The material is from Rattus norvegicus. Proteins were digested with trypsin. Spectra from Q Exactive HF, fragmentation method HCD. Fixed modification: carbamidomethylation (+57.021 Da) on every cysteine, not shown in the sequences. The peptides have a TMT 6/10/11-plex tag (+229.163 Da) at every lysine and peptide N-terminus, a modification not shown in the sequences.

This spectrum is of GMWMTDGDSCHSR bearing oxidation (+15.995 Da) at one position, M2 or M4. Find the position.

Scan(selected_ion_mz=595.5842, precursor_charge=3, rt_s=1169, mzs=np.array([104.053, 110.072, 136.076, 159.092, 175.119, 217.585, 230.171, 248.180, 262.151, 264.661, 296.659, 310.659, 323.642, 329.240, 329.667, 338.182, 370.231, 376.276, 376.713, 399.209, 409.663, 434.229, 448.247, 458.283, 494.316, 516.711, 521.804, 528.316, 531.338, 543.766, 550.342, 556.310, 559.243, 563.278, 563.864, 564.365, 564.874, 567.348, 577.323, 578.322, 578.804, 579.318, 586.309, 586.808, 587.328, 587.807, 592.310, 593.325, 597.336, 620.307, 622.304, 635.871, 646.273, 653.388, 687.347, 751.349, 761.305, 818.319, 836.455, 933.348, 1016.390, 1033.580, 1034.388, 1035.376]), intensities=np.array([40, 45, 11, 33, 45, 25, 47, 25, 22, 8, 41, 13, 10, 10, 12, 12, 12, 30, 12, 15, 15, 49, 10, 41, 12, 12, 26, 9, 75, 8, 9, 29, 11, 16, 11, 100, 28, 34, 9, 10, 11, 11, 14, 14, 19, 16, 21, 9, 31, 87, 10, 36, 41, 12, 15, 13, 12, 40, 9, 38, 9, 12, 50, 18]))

The answer is M2, corresponding to GM[Oxidation]WMTDGDSCHSR. b2 at 434.229 and b3 at 620.307 can be matched with the modification on M2, but not with it on M4.

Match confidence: 99%
Fragment ions: 104.053 is imm M | 110.072 is imm H | 159.092 is imm W | 175.119 is y1 | 230.171 is whole tag | 262.151 is y2 | 323.642 is y5++ | 370.231 is b2-CH4SO | 399.209 is y3 | 409.663 is y7++ | 434.229 is b2 | 556.310 is b3-CH4SO | 559.243 is y4 | 592.310 is a3 | 620.307 is b3 | 646.273 is y5 | 687.347 is b4-CH4SO | 751.349 is b4 | 761.305 is y6 | 818.319 is y7 | 933.348 is y8 | 1016.390 is y9-H2O | 1034.388 is y9